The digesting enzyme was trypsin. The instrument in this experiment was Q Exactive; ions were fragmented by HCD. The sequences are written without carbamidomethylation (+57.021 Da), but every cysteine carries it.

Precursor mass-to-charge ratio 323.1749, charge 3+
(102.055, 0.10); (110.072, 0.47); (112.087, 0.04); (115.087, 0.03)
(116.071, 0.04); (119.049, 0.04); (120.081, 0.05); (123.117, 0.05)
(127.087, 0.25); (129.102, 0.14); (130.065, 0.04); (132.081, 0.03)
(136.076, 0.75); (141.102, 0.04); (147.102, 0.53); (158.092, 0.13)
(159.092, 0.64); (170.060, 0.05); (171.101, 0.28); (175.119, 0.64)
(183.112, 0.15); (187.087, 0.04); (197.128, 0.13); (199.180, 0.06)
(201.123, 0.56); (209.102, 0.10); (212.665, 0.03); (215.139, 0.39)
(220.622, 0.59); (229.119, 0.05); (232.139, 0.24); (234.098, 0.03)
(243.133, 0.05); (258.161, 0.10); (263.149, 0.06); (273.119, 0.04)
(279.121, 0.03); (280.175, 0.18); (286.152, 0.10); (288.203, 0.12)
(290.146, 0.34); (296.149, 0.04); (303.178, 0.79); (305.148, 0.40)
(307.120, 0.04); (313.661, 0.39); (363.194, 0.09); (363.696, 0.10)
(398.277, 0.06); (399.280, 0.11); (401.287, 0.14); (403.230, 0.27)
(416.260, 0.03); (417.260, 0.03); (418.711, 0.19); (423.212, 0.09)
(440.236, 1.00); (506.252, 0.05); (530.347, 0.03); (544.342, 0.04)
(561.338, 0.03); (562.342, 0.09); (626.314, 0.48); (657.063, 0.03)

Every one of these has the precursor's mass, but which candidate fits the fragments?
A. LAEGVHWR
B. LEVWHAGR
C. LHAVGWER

B

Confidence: 99%
Peak assignments: {"y4": 440.236, "y3": 303.178, "imm W": 159.092, "y1": 175.119, "y4^2+": 220.622, "internal-EV-28": 201.123, "y5": 626.314, "imm H": 110.072, "y5-17^2+": 305.148, "y5^2+": 313.661, "a2": 215.139, "y2": 232.139, "y7-18^2+": 418.711, "y1-17": 158.092, "imm E": 102.055, "y3-17": 286.152, "internal-HA": 209.102, "y4-17": 423.212, "y6^2+": 363.194, "b2": 243.133, "internal-EV": 229.119, "imm R-17": 112.087}